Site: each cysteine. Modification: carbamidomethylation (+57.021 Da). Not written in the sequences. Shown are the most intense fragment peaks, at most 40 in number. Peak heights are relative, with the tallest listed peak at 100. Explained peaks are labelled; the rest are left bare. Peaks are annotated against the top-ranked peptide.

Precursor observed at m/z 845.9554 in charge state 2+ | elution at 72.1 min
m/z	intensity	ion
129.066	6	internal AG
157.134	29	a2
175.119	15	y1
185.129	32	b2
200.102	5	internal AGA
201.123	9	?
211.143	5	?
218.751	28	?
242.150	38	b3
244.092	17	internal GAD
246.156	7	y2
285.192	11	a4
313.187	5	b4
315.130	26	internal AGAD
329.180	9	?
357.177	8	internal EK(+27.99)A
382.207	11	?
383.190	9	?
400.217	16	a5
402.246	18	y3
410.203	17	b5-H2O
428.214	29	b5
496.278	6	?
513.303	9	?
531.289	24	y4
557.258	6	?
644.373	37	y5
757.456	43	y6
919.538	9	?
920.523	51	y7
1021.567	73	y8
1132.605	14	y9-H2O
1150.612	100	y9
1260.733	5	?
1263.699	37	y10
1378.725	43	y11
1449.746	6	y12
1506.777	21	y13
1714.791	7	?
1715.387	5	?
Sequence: LAGADIETYLLEK(+27.99)AR
Certainty: 0.90
Mods: formylation on K13
Precursor error: +1.5 ppm
Backbone bonds with an ion: 13 of 14
Measured neutral mass: 1689.896 Da

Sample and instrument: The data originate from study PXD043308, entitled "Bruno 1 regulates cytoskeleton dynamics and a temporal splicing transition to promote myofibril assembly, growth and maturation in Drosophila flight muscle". The sample comes from Drosophila melanogaster. Experimental condition: material: flight muscle. Digestion of the proteins employed trypsin. Spectra were acquired by HCD fragmentation; the instrument was Q Exactive HF.